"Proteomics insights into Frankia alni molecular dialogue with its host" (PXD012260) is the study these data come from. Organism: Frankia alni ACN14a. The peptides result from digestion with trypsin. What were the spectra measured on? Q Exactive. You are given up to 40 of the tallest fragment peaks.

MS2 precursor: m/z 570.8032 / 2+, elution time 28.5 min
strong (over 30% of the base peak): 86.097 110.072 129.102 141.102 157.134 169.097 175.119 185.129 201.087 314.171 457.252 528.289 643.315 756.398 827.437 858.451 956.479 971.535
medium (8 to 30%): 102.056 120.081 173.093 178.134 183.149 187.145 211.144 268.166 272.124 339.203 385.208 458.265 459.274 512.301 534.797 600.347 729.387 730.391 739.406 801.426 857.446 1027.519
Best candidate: LAEALDAPGQR
Estimated confidence: 99%
Mods: none | Molecular formula: C48H81N15O17 | Error: -1.4 ppm | Matched intensity: 60% | Bond coverage: 8 of 10 | Taxon: Frankia alni | Order not fixed by the main ion series: P8-Q10
Annotation:
175.119  y1+
457.252  y4+
528.289  y5+
643.315  y6+
756.398  y7+
827.437  y8+
956.479  y9+
1027.519  y10+
185.129  b2+
314.171  b3+
385.208  b4+
157.134  a2+
173.093  int AE-CO
201.087  int AE
272.124  int AEA
86.097  imm L/I
102.056  imm E
Likely also present: APLGAEAAPSVR [z=2] - b2+ 169.097, b4+ 339.203, y6+ 600.347, y7+ 729.387, y9+ 857.446